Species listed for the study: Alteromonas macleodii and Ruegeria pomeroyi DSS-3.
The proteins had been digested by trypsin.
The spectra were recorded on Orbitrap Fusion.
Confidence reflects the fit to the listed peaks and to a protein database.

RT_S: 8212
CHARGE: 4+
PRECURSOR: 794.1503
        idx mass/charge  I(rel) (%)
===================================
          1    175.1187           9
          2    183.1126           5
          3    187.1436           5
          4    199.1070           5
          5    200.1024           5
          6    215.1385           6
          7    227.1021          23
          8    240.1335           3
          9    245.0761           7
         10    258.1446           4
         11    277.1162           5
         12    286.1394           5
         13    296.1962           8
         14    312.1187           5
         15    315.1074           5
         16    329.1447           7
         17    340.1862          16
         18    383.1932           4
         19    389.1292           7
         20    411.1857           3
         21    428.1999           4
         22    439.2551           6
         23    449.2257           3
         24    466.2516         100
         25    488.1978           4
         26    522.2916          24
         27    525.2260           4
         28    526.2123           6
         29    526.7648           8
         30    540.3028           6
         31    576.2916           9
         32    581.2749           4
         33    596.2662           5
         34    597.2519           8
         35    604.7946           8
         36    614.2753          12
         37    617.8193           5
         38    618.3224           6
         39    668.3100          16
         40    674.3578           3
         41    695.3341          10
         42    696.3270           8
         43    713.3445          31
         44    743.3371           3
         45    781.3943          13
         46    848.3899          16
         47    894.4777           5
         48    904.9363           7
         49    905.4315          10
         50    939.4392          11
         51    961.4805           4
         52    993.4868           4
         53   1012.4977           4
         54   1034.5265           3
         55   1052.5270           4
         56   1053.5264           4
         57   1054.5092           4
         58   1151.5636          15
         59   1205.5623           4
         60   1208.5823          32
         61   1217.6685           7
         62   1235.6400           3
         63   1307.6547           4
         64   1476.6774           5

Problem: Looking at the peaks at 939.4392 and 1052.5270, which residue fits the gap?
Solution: Subtraction gives 113.0878, which matches the residue mass of leucine or isoleucine (L/I) (113.0841).

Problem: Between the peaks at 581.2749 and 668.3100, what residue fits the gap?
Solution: The match is serine (S): gap 87.0351, residue mass 87.0320.

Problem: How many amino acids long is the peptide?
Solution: Its length is 30 residues.

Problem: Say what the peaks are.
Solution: 175.1187 [y1], 466.2516 [y4], 581.2749 [y5], 668.3100 [y6], 781.3943 [y7], 894.4777 [y8], 1054.5092 [y9], 1151.5636 [y10], 1208.5823 [y11], 604.7946 [y11++], 1307.6547 [y12], 848.3899 [y16++], 904.9363 [y17++], 961.4805 [y18++], 200.1024 [b2], 329.1447 [b3], 614.2753 [b6], 713.3445 [b7], 939.4392 [b9], 1052.5270 [b10], 449.2257 [y4-NH3], 312.1187 [b3-NH3], 411.1857 [b4-NH3], 525.2260 [b5-H2O], 526.2123 [b5-NH3], 596.2662 [b6-H2O], 597.2519 [b6-NH3], 695.3341 [b7-H2O], 187.1436 [internal TL-CO], 199.1070 [internal PE-CO], 215.1385 [internal TL], 227.1021 [internal PE], 240.1335 [internal LGS-H2O], 245.0761 [internal DE], 258.1446 [internal LGS], 286.1394 [internal VDA], 340.1862 [internal PEL], 383.1932 [internal DAVP], 389.1292 [internal GSDE], 439.2551 [internal VPEL], 540.3028 [internal PELVT], 905.4315 [y17++ M+1], 1053.5264 [b10 M+1]

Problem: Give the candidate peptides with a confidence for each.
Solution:
1) QAEVDAVPELVTLLGSDEVGPC[+57.0215]LISDPGHR - very strong

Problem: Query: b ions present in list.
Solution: b2, b3, b6, b7, b9 and b10.

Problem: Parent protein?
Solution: Homoserine O-acetyltransferase (metAA, Q5LSN6, Ruegeria pomeroyi), residues 199 to 228.

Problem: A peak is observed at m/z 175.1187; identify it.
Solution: m/z: 175.1187 | Ion: y1 | Description: the last residue (R), charge 1+